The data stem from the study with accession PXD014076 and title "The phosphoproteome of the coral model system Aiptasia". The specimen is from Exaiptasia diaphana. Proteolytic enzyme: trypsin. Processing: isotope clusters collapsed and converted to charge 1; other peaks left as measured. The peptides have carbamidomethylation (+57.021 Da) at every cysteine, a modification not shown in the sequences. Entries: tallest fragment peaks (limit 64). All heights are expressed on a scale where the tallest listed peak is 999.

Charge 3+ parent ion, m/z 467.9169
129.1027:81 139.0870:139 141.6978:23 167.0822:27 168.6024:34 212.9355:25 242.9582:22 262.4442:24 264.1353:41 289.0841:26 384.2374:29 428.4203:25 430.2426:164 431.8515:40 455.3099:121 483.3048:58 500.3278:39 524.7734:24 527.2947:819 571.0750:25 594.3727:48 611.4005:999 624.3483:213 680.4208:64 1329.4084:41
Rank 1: RINVKS(+79.97)PPASPR (0.99)
PTMs: phosphorylation on S6; Formula: C57H101N20O19P; Theoretical neutral mass: 1400.7289 Da; Bonds covered: 6 of 11; Measured neutral mass: 1400.729 Da; Order taken from the database: R1-N3, A9-R12
Annotation:
384.2374 → b3
430.2426 → y4
455.3099 → a4
483.3048 → b4
527.2947 → y5
594.3727 → b5-NH3
611.4005 → b5
624.3483 → y6
680.4208 → b6-H3PO4